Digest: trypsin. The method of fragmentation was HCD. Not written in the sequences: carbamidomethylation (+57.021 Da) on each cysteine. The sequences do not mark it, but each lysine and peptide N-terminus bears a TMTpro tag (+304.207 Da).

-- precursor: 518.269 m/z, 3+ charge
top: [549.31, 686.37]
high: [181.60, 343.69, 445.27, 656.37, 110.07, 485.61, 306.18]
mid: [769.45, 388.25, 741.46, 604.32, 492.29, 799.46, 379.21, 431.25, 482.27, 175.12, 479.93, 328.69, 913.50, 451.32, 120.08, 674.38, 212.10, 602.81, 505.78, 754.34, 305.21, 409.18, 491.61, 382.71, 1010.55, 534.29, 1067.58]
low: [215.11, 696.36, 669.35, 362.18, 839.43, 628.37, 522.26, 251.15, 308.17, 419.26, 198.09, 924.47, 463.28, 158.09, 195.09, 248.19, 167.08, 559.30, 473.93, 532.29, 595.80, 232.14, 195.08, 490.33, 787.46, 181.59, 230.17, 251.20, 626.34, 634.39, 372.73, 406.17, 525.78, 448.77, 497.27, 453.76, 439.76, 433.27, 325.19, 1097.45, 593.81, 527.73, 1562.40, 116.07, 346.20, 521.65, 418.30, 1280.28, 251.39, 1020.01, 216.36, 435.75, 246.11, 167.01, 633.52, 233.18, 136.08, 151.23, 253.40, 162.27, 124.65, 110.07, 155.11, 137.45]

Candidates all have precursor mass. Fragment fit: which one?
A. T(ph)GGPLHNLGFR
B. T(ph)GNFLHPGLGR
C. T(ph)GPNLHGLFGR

T(ph)GPNLHGLFGR, candidate C.

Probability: 99%
Identified fragments: {"y1+": 175.12, "y2+": 232.14, "y3+": 379.21, "y4+": 492.29, "y5+": 549.31, "y6+": 686.37, "y6++": 343.69, "y7+": 799.46, "y8+": 913.50, "y9+": 1010.55, "y9++": 505.78, "y10+": 1067.58, "y10++": 534.29, "b4+": 754.34, "y1-NH3+": 158.09, "y2-NH3+": 215.11, "y3-NH3+": 362.18, "y3-NH3++": 181.60, "y5-NH3+": 532.29, "y6-NH3+": 669.35, "y9-NH3++": 497.27, "y10-NH3++": 525.78, "b2-H3PO4+": 445.27, "b4-H3PO4+": 656.37, "b5-H3PO4+": 769.45, "b6-H3PO4++": 453.76, "b7-H3PO4++": 482.27, "prec-H3PO4+++": 485.61, "int(HG)": 195.09, "int(PN)": 212.10, "int(LH)": 251.15, "int(LHG)": 308.17, "int(PNL)": 325.19, "immonium H": 110.07, "immonium F": 120.08, "whole tag": 305.21}